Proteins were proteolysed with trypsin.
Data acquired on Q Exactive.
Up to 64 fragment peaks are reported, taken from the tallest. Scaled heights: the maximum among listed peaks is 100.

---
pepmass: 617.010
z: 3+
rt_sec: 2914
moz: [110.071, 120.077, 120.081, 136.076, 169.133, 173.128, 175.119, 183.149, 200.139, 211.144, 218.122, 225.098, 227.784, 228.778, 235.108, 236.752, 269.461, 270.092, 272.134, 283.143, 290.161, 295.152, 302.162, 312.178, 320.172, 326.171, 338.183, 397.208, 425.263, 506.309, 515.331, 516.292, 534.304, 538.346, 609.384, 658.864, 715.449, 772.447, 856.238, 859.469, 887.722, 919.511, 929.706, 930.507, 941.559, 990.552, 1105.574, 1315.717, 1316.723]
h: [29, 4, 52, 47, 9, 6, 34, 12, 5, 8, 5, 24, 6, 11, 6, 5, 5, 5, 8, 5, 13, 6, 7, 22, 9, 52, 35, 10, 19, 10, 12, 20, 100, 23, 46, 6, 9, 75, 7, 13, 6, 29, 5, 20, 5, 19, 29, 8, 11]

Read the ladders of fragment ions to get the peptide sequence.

Precursor: m/z 617.010; charge: 3+; neutral mass: 1848.008 Da.

y series, read from the C-terminus, starting from water plus a proton (19.018):
y1 175.119: +156.101 = R
y2 312.178: +137.059 = H
y3 425.263: +113.085 = L/I
y4 538.346: +113.083 = L/I
y5 609.384: +71.038 = A
y6 772.447: +163.063 = Y
y7 919.511: +147.064 = F
y8 990.552: +71.041 = A
y9 1105.574: +115.022 = D
y11 1315.717: +210.143 = possibly L/I + P (order not shown)
Step from the last y ion to MH+: 533.30 = a stretch that the mass alone does not identify

b series read N-terminus first; origin at a proton (1.007):
b2 225.098: +224.091 = possibly H + S (order not shown)
b3 338.183: +113.085 = L/I
b5 534.304: +196.121 = possibly P + V (order not shown)
b? 859.469: +325.165 = a stretch that the mass alone does not identify
b? 930.507: +71.038 = A

Together the steps give <224.091>L<196.121><210.143>DAFYALLHR, with each open stretch written as its mass. Any L could be I.

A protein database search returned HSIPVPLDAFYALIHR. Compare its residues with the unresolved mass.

The gap of 224.091 is HS, calculated 224.091.
The gap of 196.121 is PV, calculated 196.121.
The gap of 210.143 is PL, calculated 210.137.
Its calculated mass is 1848.005 Da, and the precursor gives 1848.008.

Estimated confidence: 0.99
Ion assignments: 534.304: b5, 772.447: y6, 120.081: Imm-F, 326.171: PLD internal, 136.076: Imm-Y, 609.384: y5, 338.183: b3, 175.119: y1, 110.071: Imm-H, 1105.574: y9, 919.511: y7, 225.098: b2, 538.346: y4, 312.178: y2, 930.507: b9, 516.292: b5-H2O, 990.552: y8, 425.263: y3, 859.469: b8, 183.149: IP-CO internal, 1316.723: y11 isotope, 506.309: a5, 397.208: PLDA internal, 320.172: b3-H2O, 211.144: IP internal, 1315.717: y11, 295.152: y2-NH3, 235.108: YA internal, 218.122: b4^2+